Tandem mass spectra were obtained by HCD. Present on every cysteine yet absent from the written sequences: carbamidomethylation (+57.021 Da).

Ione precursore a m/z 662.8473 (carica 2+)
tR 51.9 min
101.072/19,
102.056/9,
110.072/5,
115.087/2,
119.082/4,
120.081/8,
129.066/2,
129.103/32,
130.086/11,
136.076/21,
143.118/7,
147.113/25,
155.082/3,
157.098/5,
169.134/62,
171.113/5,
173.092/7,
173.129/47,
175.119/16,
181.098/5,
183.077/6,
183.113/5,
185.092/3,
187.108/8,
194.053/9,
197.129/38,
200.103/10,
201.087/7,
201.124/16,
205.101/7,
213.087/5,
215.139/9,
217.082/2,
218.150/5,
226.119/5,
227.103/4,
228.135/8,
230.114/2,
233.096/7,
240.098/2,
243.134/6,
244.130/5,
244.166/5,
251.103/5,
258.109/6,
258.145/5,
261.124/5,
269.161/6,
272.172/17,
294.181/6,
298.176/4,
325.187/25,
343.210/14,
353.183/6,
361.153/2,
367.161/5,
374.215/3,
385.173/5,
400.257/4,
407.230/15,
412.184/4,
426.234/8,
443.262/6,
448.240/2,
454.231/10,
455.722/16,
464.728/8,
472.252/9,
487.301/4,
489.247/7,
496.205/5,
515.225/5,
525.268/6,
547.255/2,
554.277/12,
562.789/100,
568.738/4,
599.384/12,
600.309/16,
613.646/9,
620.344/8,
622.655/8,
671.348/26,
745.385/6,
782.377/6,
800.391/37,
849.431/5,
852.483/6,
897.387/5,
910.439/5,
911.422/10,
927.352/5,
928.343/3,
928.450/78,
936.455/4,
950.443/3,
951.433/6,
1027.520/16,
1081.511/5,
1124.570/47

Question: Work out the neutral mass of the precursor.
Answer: 1323.680 Da, the result of (m/z minus 1.00728) times 2.

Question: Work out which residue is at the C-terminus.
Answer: The residue is arginine (R).

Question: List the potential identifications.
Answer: SIPVQEAQEAPR
Estimated confidence: secure, 99%

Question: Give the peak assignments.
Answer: y1 +R at 175.12, y2 +P at 272.17, y3 +A at 343.21, y4 +E at 472.25, y5 +Q at 600.31, y6 +A at 671.35, y7 +E at 800.39, y8 +Q at 928.45, y8^2 at 464.73, y9 +V at 1027.52, y10 +P at 1124.57, y10^2 at 562.79, b2 +SI at 201.12, b3 +P at 298.18, y7-H2O at 782.38, y8-H2O at 910.44, y8-NH3 at 911.42, y8-H2O^2 at 455.72, y10-NH3^2 at 554.28, b2-H2O at 183.11, a2 at 173.13, int PV-CO at 169.13, int EA-CO at 173.09, int EA-H2O at 183.08, int PV at 197.13, int AQ at 200.10, int EA at 201.09, int VQ at 228.14, int QE-CO at 230.11, int QE-H2O at 240.10, int QE at 258.11, int PVQ at 325.19, int PVQE at 454.23, int PVQEA at 525.27, imm(Q) at 101.07, imm(E) at 102.06

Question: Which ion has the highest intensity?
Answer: That peak, m/z 562.789, is y10^2: the last 10 residues (PVQEAQEAPR), charge 2+.

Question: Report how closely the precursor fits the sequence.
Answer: The m/z calculates to 662.8464, so the error is +1.3 ppm.